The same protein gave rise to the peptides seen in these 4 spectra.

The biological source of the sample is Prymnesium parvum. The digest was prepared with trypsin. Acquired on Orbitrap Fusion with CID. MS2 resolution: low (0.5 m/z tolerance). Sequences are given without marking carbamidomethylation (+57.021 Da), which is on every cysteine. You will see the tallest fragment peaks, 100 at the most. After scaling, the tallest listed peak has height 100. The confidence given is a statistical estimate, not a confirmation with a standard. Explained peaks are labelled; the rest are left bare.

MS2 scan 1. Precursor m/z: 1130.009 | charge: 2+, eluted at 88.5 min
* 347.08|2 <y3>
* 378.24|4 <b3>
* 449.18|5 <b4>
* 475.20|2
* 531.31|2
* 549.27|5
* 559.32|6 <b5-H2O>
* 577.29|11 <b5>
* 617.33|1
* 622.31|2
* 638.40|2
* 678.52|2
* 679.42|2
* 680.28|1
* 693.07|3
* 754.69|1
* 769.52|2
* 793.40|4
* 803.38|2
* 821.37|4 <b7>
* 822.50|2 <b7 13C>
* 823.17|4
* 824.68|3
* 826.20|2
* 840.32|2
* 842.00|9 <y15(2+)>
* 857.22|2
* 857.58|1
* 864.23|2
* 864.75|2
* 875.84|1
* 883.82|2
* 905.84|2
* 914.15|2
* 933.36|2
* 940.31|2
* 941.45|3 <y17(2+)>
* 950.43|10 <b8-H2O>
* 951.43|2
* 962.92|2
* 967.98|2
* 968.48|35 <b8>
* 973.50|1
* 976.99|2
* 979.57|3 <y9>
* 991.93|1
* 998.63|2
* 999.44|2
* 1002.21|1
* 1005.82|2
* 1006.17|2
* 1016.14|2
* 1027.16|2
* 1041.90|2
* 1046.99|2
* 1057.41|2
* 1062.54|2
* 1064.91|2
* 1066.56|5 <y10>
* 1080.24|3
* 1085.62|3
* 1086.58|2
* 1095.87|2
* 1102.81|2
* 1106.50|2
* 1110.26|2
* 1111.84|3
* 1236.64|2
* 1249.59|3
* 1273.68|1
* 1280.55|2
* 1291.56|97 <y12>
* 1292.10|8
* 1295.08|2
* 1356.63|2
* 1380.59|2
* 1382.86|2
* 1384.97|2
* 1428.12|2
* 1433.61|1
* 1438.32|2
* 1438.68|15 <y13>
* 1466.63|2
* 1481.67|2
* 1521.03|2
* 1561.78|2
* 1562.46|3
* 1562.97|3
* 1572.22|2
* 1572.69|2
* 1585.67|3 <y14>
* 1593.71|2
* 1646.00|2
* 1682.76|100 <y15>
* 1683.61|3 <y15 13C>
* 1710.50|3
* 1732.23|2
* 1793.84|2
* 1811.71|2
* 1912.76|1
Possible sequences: {"TFEAQPFFPQSDADETTTAR": "99%"}

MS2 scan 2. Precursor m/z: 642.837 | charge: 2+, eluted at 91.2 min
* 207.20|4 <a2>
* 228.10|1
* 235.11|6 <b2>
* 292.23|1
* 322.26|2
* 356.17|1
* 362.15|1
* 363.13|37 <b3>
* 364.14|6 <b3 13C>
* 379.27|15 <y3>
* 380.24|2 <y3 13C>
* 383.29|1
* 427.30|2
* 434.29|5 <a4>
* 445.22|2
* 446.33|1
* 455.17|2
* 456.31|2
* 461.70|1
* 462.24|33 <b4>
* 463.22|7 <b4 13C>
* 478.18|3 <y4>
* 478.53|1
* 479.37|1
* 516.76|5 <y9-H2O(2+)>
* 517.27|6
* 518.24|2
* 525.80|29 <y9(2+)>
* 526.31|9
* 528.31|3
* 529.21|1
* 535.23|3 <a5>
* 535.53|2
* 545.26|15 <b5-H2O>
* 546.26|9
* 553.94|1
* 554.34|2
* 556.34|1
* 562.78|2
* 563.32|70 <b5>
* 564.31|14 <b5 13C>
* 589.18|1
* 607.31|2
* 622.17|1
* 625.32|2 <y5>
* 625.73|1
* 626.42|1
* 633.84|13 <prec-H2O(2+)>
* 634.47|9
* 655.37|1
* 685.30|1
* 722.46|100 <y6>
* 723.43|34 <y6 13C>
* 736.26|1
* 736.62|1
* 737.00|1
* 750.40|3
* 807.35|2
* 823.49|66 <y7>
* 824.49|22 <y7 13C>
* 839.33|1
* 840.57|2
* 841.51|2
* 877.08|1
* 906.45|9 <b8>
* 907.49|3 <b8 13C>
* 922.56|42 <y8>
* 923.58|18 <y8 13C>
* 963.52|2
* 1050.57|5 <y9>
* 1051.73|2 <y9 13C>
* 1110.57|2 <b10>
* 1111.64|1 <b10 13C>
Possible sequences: {"AYQVTPFVGFR": "99%"}

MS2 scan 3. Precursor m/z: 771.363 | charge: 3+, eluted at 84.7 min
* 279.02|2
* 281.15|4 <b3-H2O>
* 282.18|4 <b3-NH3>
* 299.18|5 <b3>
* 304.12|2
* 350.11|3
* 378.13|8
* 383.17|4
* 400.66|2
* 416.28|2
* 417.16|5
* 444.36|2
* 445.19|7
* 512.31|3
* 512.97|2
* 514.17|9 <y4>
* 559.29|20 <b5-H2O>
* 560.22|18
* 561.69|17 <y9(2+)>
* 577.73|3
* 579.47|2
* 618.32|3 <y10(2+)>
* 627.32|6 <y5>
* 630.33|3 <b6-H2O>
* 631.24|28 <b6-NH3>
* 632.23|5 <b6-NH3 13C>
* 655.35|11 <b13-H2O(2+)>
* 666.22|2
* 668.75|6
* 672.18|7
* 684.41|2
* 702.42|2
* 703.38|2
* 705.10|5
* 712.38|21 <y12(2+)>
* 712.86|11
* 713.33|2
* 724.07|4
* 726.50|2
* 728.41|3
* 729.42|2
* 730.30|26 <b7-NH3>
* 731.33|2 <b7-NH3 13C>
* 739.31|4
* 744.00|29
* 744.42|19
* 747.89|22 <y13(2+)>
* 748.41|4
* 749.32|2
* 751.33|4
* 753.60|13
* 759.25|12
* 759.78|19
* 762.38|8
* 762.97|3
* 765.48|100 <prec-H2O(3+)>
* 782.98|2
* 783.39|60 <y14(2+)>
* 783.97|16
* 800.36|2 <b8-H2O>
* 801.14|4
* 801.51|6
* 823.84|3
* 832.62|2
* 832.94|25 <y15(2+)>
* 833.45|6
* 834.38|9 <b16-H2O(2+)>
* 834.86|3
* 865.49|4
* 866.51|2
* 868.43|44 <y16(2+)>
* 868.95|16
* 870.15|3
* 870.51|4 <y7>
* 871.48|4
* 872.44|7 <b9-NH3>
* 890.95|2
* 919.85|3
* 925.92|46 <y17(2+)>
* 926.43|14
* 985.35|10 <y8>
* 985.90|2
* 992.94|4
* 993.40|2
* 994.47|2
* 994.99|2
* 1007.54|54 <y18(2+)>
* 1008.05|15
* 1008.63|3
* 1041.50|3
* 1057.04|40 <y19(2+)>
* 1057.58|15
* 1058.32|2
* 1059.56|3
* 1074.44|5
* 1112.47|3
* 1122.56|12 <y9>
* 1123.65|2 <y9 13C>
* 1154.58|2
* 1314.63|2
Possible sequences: {"QAVYDAVAASTLHDNELGM(ox)YK": "99%"}

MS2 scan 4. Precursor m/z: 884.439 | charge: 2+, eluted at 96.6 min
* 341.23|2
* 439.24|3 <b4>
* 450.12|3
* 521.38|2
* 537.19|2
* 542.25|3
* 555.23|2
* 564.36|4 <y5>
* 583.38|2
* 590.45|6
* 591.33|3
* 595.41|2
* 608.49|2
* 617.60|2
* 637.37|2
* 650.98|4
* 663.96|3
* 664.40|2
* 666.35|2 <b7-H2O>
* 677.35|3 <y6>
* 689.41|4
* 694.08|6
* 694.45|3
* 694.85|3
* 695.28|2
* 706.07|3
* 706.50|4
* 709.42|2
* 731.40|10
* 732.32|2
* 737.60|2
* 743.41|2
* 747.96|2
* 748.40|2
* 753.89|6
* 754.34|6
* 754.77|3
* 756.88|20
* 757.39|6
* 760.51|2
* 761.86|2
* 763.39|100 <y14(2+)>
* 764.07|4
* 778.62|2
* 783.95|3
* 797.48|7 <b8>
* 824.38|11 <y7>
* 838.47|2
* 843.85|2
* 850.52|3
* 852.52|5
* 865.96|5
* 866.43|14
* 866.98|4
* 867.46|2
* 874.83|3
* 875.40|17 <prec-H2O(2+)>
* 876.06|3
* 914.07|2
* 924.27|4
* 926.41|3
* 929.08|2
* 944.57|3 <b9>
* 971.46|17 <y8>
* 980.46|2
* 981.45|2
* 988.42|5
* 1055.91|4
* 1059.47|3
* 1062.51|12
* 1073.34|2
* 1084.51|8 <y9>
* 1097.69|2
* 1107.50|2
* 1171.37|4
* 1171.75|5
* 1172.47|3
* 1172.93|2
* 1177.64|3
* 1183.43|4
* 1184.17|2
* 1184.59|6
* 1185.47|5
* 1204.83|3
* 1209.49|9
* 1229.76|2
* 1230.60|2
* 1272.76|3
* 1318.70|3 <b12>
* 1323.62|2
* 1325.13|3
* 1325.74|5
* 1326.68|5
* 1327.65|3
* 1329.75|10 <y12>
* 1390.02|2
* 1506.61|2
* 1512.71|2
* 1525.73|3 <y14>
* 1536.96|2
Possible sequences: {"LEPVGTSLFM(ox)LNAM(ox)GR": "99%"}

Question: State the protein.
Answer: Uncharacterized protein (AB1Y20_020885, A0AB34JUU1).

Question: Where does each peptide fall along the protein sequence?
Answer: AYQVTPFVGFR (140-150), TFEAQPFFPQSDADETTTAR (162-181), LEPVGTSLFMLNAMGR (244-259), QAVYDAVAASTLHDNELGMYK (940-960).

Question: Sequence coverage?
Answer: 68 of 1169 residues, which is 6%.